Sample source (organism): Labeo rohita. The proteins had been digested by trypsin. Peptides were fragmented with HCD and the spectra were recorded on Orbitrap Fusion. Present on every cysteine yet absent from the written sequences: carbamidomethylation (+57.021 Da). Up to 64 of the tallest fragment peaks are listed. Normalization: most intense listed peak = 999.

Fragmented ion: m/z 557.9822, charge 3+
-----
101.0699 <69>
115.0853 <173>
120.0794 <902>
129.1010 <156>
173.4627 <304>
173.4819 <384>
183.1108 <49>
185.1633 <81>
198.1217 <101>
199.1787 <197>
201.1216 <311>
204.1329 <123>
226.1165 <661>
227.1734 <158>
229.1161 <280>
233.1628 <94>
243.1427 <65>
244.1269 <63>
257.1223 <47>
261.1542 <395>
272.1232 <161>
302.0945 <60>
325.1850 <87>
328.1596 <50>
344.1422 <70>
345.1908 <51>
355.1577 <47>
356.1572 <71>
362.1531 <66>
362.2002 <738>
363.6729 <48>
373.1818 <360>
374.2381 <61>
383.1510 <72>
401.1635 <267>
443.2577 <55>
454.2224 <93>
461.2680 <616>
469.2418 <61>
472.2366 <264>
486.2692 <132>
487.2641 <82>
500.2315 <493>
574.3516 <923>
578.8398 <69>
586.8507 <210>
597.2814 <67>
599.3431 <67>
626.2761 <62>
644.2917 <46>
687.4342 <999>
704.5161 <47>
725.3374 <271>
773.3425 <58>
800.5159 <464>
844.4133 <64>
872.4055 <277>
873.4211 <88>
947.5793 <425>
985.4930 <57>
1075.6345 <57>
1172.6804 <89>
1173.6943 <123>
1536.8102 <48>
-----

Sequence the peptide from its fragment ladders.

Precursor at m/z 557.9822 and 3+, hence neutral mass 1670.925 Da.

y series from the C-terminal end, starting value H2O + H+ (19.018):
y2 204.1329: +185.1151 = perhaps G + K (order unknown)
y3 261.1542: +57.0213 = G
y4 362.2002: +101.0460 = T
y5 461.2680: +99.0678 = V
y6 574.3516: +113.0836 = L/I
y7 687.4342: +113.0826 = L/I
y8 800.5159: +113.0817 = L/I
y9 947.5793: +147.0634 = F
y10 1075.6345: +128.0552 = Q
MH+ minus the last y ion: 596.30 = a stretch of undetermined residues

In the b series, reading runs from the N-terminus and begins at a proton (1.007):
b2 229.1161: +228.1088 = perhaps D + L/I, or E + V, or M + P (order unknown)
b3 344.1422: +115.0261 = D
b4 401.1635: +57.0213 = G
b5 500.2315: +99.0680 = V
b6 597.2814: +97.0499 = P
b7 725.3374: +128.0560 = Q
b8 872.4055: +147.0681 = F
b9 985.4930: +113.0875 = L/I

Combined: (228.1088 Da)DGVPQFLLLVTG(185.1151 Da). These steps give only the mass of each gap. I and L are not distinguished.

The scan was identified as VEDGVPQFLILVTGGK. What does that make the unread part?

228.1088: VE, 228.111 by calculation
185.1151: GK, 185.116 by calculation
Peptide mass: 1670.924 Da (calculated).

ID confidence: 0.99
Ions assigned:
mz,ion
101.0699,Imm-Q
120.0794,Imm-F
129.1010,y(1)-H2O
198.1217,internal PQ-CO
199.1787,internal LI-CO
201.1216,a(2)
204.1329,y(2)
226.1165,internal PQ
227.1734,internal LI
229.1161,b(2)
243.1427,y(3)-H2O
244.1269,y(3)-NH3
261.1542,y(3)
272.1232,internal DGV
302.0945,internal EDG
325.1850,internal VPQ
344.1422,b(3)
362.2002,y(4)
373.1818,internal PQF
374.2381,internal FLI
383.1510,b(4)-H2O
401.1635,b(4)
443.2577,y(5)-H2O
461.2680,y(5)
472.2366,a(5)
486.2692,internal PQFL
500.2315,b(5)
574.3516,y(6)
586.8507,y(11)²⁺
597.2814,b(6)
687.4342,y(7)
725.3374,b(7)
800.5159,y(8)
844.4133,a(8)
872.4055,b(8)
947.5793,y(9)
985.4930,b(9)
1075.6345,y(10)